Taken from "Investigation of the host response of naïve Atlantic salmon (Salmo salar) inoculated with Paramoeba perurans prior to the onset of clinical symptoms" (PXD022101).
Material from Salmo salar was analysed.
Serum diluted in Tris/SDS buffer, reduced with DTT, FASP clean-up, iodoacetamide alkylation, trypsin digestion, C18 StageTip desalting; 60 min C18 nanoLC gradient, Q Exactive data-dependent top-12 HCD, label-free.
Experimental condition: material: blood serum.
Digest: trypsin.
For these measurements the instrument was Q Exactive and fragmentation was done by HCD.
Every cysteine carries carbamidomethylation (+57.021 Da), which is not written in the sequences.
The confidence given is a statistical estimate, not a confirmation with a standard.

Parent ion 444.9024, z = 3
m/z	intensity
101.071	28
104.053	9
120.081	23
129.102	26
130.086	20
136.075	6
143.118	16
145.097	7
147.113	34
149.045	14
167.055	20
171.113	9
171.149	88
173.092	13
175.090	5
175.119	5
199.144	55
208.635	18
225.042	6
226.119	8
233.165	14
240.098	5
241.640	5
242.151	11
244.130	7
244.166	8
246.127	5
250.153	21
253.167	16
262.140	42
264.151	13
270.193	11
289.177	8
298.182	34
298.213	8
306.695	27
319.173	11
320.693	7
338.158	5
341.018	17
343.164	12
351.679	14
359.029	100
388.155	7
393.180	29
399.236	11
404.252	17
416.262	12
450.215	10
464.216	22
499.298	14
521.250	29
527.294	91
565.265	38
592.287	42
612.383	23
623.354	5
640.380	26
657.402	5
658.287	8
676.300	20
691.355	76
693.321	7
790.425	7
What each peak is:
m/z 147.113: y1 +K
m/z 262.140: y2 +D
m/z 393.180: y3 +M
m/z 464.216: y4 +A
m/z 565.265: y5 +T
m/z 693.321: y6 +Q
m/z 270.193: b2 +IR
m/z 399.236: b3 +E
m/z 527.294: b4 +Q
m/z 264.151: b4^2+
m/z 640.380: b5 +L
m/z 320.693: b5^2+
m/z 129.102: y1-18
m/z 130.086: y1-17
m/z 244.130: y2-18
m/z 676.300: y6-17
m/z 338.158: y6-18^2+
m/z 253.167: b2-17
m/z 623.354: b5-17
m/z 499.298: a4
m/z 612.383: a5
m/z 101.071: imm(Q)
m/z 104.053: imm(M)
Peptide candidates:
1. IREQLQTAMDK: very strong
Modifications: none
Elemental formula: C55H97N17O19S
Calculated mass: 1331.6867 Da
Mass error: -1.0 ppm
Matched intensity: 38%
Cleavages seen: 9 of 10
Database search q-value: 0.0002
Order not fixed by the main ion series: I1-R2